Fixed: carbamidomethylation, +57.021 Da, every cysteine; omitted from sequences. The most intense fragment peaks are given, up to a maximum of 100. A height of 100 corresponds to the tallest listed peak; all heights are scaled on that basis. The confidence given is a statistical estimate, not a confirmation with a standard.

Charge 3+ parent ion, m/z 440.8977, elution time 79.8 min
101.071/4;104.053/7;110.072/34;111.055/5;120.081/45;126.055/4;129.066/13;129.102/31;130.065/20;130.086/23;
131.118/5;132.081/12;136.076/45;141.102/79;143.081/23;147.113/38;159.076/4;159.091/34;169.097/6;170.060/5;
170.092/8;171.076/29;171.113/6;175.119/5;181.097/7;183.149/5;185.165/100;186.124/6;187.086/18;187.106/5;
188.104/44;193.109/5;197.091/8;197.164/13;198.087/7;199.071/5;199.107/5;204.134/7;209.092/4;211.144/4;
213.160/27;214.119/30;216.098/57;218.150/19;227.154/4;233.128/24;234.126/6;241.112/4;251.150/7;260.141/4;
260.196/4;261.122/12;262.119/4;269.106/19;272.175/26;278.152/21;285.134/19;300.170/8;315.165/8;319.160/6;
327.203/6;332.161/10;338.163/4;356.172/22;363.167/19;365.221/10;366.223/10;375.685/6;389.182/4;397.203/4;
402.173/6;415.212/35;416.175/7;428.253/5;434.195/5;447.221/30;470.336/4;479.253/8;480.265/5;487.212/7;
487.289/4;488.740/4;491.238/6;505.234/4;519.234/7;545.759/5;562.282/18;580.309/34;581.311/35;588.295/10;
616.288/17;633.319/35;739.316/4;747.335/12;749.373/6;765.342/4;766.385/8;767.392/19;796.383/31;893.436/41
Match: IVNTPYAFHMK
Certainty: 99%
Monoisotopic mass: 1319.6696 Da | Precursor mass error: +1.2 ppm | Share of listed intensity explained: 44% | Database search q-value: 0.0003 | Precursor neutral mass: 1319.671 Da | Order not fixed by the main ion series: I1-V2
Fragment assignments:
147.11: y1
278.15: y2
415.21: y3
562.28: y4
633.32: y5
796.38: y6
893.44: y7
447.22: y7++
213.16: b2
327.20: b3
428.25: b4
129.10: y1-H2O
130.09: y1-NH3
260.14: y2-H2O
397.20: y3-H2O
616.29: y5-NH3
488.74: y8-H2O++
545.76: y9-H2O++
185.17: a2
315.17: int VNT
332.16: int PYA
356.17: int AFH
416.18: int FHM
487.21: int AFHM
519.23: int YAFH
747.34: int PYAFHM
104.05: immonium M
110.07: immonium H
120.08: immonium F
136.08: immonium Y

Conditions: Organisms in this study: Caenorhabditis elegans and Homo sapiens. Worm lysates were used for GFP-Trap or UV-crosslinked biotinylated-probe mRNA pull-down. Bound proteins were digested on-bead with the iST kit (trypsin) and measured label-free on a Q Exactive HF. Peptides were produced with trypsin as the protease. Instrument: Q Exactive HF; fragmentation: HCD.